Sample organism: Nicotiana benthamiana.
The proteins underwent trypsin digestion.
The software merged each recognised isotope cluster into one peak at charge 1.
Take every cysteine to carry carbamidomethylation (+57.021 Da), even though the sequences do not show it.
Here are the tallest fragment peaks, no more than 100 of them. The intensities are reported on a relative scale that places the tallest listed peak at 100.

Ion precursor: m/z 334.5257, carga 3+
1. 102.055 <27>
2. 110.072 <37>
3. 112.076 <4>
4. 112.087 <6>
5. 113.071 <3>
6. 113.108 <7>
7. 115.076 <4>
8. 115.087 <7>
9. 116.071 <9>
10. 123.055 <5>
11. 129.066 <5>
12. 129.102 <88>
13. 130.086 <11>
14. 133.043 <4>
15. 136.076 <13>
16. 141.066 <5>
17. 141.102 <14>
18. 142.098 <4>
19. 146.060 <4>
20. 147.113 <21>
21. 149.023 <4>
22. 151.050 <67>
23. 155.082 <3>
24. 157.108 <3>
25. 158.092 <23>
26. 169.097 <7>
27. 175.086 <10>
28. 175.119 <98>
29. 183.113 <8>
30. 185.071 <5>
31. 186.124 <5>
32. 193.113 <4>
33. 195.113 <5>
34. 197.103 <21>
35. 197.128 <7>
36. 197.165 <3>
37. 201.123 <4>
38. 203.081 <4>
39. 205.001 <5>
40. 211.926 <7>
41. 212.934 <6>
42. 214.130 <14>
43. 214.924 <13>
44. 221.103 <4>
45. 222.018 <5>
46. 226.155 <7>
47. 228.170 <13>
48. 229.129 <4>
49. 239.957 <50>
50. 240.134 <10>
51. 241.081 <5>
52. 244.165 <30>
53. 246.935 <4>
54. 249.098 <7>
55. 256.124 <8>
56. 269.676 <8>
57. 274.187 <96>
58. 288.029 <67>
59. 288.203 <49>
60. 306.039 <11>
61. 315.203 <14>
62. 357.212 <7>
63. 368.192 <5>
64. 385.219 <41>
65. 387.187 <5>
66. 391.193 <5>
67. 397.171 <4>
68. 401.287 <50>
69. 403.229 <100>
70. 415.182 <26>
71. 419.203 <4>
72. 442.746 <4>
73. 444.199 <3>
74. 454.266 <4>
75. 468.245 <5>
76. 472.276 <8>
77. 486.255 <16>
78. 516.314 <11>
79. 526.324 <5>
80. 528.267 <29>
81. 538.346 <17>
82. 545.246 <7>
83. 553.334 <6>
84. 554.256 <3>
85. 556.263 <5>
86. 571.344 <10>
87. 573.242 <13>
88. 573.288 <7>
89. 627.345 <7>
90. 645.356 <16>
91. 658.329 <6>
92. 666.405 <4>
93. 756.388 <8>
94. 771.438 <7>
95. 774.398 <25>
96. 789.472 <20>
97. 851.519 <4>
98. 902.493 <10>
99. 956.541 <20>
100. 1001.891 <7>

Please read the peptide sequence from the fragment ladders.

At charge 3+, a precursor m/z of 334.5257 gives a neutral mass of 1000.555 Da.

y series, read from the C-terminus, starting from water plus a proton (19.018):
y1 175.119: +156.101 = R
y2 274.187: +99.068 = V
y3 403.229: +129.042 = E
y4 516.314: +113.085 = L/I
y5 645.356: +129.042 = E
y6 774.398: +129.042 = E
y7 902.493: +128.095 = K
MH+ minus the last y ion: 99.07 = V

b ladder, starting at 1.007 for a proton, read from the N-terminus:
b2 228.170: +227.163 = a mass that would fit K + V
b3 357.212: +129.042 = E
b4 486.255: +129.043 = E

The peptide assignment is VKEEIEVR, for which the calculated mass is 1000.555 Da. The mass differences alone cannot distinguish L from I.

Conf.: secure, 99%
Annotation:
175.119,y1
274.187,y2
403.229,y3
516.314,y4
645.356,y5
774.398,y6
902.493,y7
228.170,b2
357.212,b3
486.255,b4
157.108,y1-18
158.092,y1-17
385.219,y3-18
193.113,y3-18^2
627.345,y5-18
756.388,y6-18
442.746,y7-18^2
468.245,b4-18
387.187,KEE internal
102.055,imm. E
112.087,imm. R-17